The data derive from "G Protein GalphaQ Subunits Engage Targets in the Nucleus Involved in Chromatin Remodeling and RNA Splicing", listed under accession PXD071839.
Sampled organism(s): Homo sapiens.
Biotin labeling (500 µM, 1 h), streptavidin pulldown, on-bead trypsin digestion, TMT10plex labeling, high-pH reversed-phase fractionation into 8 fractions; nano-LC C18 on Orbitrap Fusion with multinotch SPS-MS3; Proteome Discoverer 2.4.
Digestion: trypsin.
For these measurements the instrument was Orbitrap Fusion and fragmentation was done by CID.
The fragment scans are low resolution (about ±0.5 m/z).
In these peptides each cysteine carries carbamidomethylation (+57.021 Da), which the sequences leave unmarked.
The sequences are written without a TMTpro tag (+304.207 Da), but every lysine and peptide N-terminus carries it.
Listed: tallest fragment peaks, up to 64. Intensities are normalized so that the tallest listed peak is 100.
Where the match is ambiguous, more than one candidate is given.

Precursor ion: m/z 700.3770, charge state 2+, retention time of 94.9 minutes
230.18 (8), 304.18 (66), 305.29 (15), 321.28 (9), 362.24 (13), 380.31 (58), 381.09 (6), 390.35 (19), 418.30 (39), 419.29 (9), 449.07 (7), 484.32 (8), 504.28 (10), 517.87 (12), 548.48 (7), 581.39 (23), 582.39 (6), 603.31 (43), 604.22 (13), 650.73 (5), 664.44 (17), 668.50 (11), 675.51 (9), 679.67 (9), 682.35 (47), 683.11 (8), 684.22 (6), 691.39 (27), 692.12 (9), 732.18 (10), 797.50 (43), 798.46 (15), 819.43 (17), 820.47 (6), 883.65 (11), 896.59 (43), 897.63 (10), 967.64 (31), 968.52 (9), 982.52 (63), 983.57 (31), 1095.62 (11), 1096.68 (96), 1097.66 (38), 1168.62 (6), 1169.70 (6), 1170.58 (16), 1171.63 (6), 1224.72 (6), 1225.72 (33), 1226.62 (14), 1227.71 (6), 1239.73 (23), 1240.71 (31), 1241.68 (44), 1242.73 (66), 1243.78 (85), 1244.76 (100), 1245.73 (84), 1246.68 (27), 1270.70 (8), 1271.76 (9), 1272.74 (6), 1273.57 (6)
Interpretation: LYSEVAEER (99%)
Bond coverage: 8 of 8 | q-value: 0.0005 | Species: Homo sapiens | Observed mass: 1398.739 Da | Order taken from the database: none
What each peak is:
- 304.18: y2
- 390.35: a1
- 418.30: b1
- 419.29: b1 isotope
- 504.28: y4
- 581.39: b2
- 582.39: b2 isotope
- 603.31: y5
- 604.22: y5 isotope
- 668.50: b3
- 691.39: p-18(2+)
- 797.50: b4
- 798.46: b4 isotope
- 819.43: y7
- 820.47: y7 isotope
- 896.59: b5
- 897.63: b5 isotope
- 967.64: b6
- 968.52: b6 isotope
- 982.52: y8
- 983.57: y8 isotope
- 1096.68: b7
- 1097.66: b7 isotope
- 1225.72: b8
- 1226.62: b8 isotope